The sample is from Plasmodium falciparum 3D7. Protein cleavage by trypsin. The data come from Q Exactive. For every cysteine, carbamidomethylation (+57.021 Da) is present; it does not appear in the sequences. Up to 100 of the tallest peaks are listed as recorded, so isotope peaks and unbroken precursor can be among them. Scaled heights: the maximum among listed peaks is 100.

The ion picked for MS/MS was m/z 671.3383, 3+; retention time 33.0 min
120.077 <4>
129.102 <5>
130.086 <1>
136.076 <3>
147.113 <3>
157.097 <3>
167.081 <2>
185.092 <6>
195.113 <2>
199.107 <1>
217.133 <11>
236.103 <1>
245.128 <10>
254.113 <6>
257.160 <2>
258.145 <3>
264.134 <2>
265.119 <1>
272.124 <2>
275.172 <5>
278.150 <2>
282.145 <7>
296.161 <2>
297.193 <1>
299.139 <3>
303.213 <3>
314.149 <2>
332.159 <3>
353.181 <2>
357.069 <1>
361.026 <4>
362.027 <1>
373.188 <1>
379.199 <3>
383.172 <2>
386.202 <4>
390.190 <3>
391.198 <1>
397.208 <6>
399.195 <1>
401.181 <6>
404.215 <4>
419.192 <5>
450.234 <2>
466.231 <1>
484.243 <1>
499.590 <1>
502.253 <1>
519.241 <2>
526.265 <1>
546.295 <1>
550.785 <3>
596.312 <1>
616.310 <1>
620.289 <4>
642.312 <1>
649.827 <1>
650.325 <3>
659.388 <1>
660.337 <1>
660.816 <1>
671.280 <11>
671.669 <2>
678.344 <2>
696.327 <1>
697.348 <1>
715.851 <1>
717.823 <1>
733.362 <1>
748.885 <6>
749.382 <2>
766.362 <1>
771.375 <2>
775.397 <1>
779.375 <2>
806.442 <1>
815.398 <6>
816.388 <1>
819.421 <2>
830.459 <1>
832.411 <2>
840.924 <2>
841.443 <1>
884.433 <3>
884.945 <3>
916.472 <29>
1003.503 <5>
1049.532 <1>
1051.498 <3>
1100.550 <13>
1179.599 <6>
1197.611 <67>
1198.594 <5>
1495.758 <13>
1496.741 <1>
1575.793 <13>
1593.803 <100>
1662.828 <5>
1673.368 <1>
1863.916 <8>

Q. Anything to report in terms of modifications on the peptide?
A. The answer is no.

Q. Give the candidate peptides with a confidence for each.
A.
#1 FPSSPPTTPPSPAKTDEQK | 0.99

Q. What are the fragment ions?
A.
- 129.102: y1-18
- 130.086: y1-17
- 147.113: y1
- 157.097: internal PS-28
- 167.081: internal PS-18
- 185.092: internal PS
- 195.113: internal PP
- 199.107: internal PT
- 217.133: a2
- 245.128: b2
- 254.113: internal PSS-18
- 257.160: y2-18
- 258.145: y2-17
- 264.134: internal SPP-18
- 272.124: internal PSS
- 275.172: y2
- 278.150: internal PPT-18
- 282.145: internal SPP
- 296.161: internal PPT
- 297.193: internal PAK
- 314.149: b3-18
- 332.159: b3
- 353.181: internal PSPA
- 379.199: internal PPSP
- 386.202: y3-18
- 391.198: a4
- 397.208: internal PPTT
- 401.181: b4-18
- 404.215: y3
- 419.192: b4
- 450.234: y8-17(2+)
- 466.231: internal PSSPP
- 502.253: y9(2+)
- 519.241: y4
- 550.785: y10(2+)
- 620.289: y5
- 642.312: internal PAKTDE
- 649.827: y12(2+)
- 696.327: b7-18
- 748.885: y14(2+)
- 749.382: y14(2+) 13C
- 815.398: b8
- 819.421: y7
- 832.411: y16-17(2+)
- 840.924: y16(2+)
- 884.433: y17(2+)
- 916.472: y8
- 1003.503: y9
- 1100.550: y10
- 1179.599: y11-18
- 1197.611: y11
- 1496.741: y14
- 1575.793: y15-18
- 1593.803: y15
- 1662.828: y16-18

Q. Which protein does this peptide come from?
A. Merozoite surface protein 1 (MSP1, Q8I0U8), residues 1473 to 1491.